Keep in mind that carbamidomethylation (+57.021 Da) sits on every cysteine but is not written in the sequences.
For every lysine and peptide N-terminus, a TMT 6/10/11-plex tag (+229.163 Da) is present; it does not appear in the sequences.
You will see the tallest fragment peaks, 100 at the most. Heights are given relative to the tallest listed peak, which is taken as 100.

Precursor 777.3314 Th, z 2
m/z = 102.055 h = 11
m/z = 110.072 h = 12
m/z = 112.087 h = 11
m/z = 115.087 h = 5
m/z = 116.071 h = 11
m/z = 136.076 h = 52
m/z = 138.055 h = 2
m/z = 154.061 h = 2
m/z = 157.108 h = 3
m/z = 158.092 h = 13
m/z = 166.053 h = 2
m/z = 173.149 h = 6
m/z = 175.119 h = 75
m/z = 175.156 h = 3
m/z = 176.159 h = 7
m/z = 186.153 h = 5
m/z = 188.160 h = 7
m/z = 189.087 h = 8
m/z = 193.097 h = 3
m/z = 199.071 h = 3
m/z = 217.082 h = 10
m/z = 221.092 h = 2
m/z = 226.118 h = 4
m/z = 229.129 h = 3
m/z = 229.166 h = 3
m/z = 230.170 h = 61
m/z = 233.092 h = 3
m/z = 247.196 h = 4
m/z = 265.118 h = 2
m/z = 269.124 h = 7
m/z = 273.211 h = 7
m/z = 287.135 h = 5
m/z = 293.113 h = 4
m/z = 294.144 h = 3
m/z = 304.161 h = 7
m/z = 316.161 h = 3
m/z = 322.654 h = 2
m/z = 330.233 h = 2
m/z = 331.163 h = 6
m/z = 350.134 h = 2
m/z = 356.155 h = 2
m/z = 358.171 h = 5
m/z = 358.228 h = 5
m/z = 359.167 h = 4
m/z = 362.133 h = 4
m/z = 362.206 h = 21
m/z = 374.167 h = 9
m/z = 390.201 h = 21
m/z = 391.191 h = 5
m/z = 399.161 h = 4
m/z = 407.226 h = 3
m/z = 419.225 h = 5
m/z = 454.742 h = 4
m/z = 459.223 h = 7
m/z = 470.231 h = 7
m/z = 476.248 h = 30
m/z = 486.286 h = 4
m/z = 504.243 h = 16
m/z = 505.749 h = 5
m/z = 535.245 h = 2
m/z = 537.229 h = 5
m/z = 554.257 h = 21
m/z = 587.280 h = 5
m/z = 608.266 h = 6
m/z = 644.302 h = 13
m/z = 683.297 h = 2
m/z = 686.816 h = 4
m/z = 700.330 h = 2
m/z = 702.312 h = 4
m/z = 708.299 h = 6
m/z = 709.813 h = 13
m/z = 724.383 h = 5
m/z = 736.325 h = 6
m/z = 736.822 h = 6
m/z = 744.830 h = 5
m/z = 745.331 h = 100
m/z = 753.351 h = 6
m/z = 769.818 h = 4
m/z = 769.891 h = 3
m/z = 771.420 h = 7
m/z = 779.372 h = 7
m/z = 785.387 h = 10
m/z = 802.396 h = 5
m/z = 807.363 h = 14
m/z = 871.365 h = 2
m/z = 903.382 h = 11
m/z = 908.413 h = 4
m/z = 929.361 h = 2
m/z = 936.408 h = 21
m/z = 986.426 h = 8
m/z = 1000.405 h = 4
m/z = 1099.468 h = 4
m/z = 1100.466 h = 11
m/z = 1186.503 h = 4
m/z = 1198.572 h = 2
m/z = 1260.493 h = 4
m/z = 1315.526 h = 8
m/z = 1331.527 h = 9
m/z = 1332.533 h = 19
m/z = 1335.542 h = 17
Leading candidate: CNM(+15.99)GYEYSER (0.99)
Formula: C61[13C]4H97N16[15N]O23S2
Calculated mass: 1552.6489 Da
Intensity explained: 62%
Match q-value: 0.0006
From protein: Complement factor H (CFH, P08603)
Protein positions: 237-246
Species: Homo sapiens
Precursor neutral mass: 1552.648 Da
Stretches of unproven order: none
Fragment ions:
y_1: 175.119
y_2: 304.161
y_3: 391.191
y_4: 554.257
y_5: 683.297
y_7: 903.382
b_1: 390.201
b_2: 504.243
b_4: 708.299
b_5: 871.365
b_6: 1000.405
y_1-H2O: 157.108
y_1-NH3: 158.092
y_2-NH3: 287.135
y_3-NH3: 374.167
y_4-NH3: 537.229
y_8-CH4SO: 986.426
y_9-CH4SO: 1100.466
b_3-CH4SO: 587.280
b_4-CH4SO: 644.302
b_5-CH4SO: 807.363
b_6-CH4SO: 936.408
b_7-CH4SO: 1099.468
b_8-CH4SO: 1186.503
a_1: 362.206
a_2: 476.248
parent-CH4SO^2+: 745.331
int GYE: 350.134
immonium E: 102.055
immonium R-NH3: 112.087
immonium Y: 136.076
tag ion: 230.170

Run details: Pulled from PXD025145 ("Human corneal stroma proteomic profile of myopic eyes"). Sample: Homo sapiens. The sample: run type: fraction series; material: corneal stroma tissue (surgical lenticule); clinical group: myopia; tmt channels: low myopia (3 pools) and high myopia (3 pools); fraction: fraction 2. The sample was digested using trypsin. Spectra were recorded on Q Exactive using HCD fragmentation.